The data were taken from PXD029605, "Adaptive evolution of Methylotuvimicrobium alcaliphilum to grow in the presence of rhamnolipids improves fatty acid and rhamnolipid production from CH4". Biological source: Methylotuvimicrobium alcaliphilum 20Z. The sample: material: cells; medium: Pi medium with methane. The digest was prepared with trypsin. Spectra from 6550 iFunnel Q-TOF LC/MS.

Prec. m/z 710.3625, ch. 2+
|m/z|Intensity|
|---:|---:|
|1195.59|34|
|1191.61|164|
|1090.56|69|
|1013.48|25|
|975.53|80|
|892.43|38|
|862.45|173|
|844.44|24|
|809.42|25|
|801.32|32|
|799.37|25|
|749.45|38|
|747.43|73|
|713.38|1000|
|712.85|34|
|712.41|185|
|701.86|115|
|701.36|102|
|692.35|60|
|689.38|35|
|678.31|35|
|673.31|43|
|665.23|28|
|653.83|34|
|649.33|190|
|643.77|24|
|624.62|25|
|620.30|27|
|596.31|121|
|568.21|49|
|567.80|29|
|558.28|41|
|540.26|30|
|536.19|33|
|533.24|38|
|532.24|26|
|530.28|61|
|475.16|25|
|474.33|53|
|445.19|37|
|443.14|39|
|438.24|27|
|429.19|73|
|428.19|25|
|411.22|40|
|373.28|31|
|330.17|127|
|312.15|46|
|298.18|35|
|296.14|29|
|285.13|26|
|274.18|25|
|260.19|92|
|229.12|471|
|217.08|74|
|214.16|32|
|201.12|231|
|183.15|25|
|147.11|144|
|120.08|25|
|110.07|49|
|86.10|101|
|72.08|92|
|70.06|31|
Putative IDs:
1) VETDIDSGETILK | 99%
Modified residues: none
Precursor error: -2.5 ppm
Intensity explained: 47%
Protein's organism: Methylotuvimicrobium alcaliphilum
Neutral mass: 1418.710 Da
Order taken from the database: V1-E2, S7-E9, L12-K13
Fragment assignments: b2+ at 229.12; a2+ at 201.12; y8+ at 862.45; y11+ at 1191.61; b3+ at 330.17; y11++ at 596.31; parent-NH3++ at 701.86; parent-H2O++ at 701.36; imm L/I at 86.10; imm V at 72.08; y2+ at 260.19; y9+ at 975.53; internal TD at 217.08; y7+ at 747.43; y10+ at 1090.56; a5+ at 530.28; y4+ at 474.33; b3-H2O+ at 312.15; b6+ at 673.31; b5+ at 558.28; b4+ at 445.19; y3+ at 373.28; b5-H2O+ at 540.26; y8-H2O+ at 844.44